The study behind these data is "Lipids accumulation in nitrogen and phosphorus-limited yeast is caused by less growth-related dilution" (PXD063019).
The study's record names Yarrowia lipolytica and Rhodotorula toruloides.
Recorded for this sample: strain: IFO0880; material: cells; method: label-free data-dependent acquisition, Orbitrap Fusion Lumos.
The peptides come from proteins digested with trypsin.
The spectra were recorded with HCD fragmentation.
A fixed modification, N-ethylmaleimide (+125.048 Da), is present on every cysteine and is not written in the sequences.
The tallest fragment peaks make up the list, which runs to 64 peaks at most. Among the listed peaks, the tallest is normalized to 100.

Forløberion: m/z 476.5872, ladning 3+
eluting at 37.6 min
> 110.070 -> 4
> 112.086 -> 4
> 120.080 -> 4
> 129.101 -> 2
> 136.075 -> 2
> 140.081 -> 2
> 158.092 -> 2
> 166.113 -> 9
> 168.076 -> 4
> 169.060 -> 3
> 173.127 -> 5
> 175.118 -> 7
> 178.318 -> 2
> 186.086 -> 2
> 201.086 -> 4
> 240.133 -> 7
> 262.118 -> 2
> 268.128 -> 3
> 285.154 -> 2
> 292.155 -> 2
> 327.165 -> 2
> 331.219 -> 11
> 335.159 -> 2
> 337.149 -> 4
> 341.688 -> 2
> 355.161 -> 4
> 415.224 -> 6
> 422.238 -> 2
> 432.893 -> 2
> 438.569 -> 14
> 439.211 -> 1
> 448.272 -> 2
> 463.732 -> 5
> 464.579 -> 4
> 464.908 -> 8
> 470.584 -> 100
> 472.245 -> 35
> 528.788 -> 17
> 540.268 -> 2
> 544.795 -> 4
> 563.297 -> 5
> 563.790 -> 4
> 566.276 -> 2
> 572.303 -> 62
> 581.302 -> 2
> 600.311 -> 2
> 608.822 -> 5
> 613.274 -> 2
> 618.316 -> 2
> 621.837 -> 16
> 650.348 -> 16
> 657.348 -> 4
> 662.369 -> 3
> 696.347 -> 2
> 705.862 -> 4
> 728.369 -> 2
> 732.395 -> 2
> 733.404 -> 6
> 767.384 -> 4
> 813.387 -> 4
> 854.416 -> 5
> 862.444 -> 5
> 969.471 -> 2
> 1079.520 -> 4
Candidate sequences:
1. QGVSINFVHDRR (prob. 99%)
PTMs: none | Chemical formula: C61H98N22O18 | Calculated monoisotopic mass: 1426.7429 Da | Precursor error: -2.2 ppm | Share of listed intensity explained: 75% | Cleavages seen: 10 of 11 | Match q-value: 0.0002 | Measured neutral mass: 1426.740 Da | Order taken from the database: H9-D10
Annotated peaks:
> 110.070 -> 4 [immonium H]
> 112.086 -> 4 [immonium R-NH3]
> 120.080 -> 4 [immonium F]
> 129.101 -> 2 [n/a]
> 136.075 -> 2 [n/a]
> 140.081 -> 2 [n/a]
> 158.092 -> 2 [a(2)]
> 166.113 -> 9 [y(2)²⁺]
> 168.076 -> 4 [b(2)-H2O]
> 169.060 -> 3 [b(2)-NH3]
> 173.127 -> 5 [n/a]
> 175.118 -> 7 [y(1)]
> 178.318 -> 2 [n/a]
> 186.086 -> 2 [b(2)]
> 201.086 -> 4 [n/a]
> 240.133 -> 7 [n/a]
> 262.118 -> 2 [int NF]
> 268.128 -> 3 [b(3)-NH3]
> 285.154 -> 2 [b(3)]
> 292.155 -> 2 [y(4)²⁺]
> 327.165 -> 2 [n/a]
> 331.219 -> 11 [y(2)]
> 335.159 -> 2 [n/a]
> 337.149 -> 4 [n/a]
> 341.688 -> 2 [y(5)²⁺]
> 355.161 -> 4 [b(4)-NH3]
> 415.224 -> 6 [y(6)²⁺]
> 422.238 -> 2 [n/a]
> 432.893 -> 2 [n/a]
> 438.569 -> 14 [n/a]
> 439.211 -> 1 [n/a]
> 448.272 -> 2 [n/a]
> 463.732 -> 5 [y(7)-NH3²⁺]
> 464.579 -> 4 [n/a]
> 464.908 -> 8 [n/a]
> 470.584 -> 100 [precursor-H2O³⁺]
> 472.245 -> 35 [y(7)²⁺]
> 528.788 -> 17 [y(8)²⁺]
> 540.268 -> 2 [b(10)-H2O²⁺]
> 544.795 -> 4 [n/a]
> 563.297 -> 5 [y(9)-H2O²⁺]
> 563.790 -> 4 [y(9)-NH3²⁺]
> 566.276 -> 2 [y(4)-NH3]
> 572.303 -> 62 [y(9)²⁺]
> 581.302 -> 2 [b(6)-H2O]
> 600.311 -> 2 [n/a]
> 608.822 -> 5 [n/a]
> 613.274 -> 2 [n/a]
> 618.316 -> 2 [b(11)-H2O²⁺]
> 621.837 -> 16 [y(10)²⁺]
> 650.348 -> 16 [y(11)²⁺]
> 657.348 -> 4 [n/a]
> 662.369 -> 3 [n/a]
> 696.347 -> 2 [n/a]
> 705.862 -> 4 [n/a]
> 728.369 -> 2 [b(7)-H2O]
> 732.395 -> 2 [n/a]
> 733.404 -> 6 [n/a]
> 767.384 -> 4 [n/a]
> 813.387 -> 4 [n/a]
> 854.416 -> 5 [n/a]
> 862.444 -> 5 [n/a]
> 969.471 -> 2 [n/a]
> 1079.520 -> 4 [b(10)-H2O]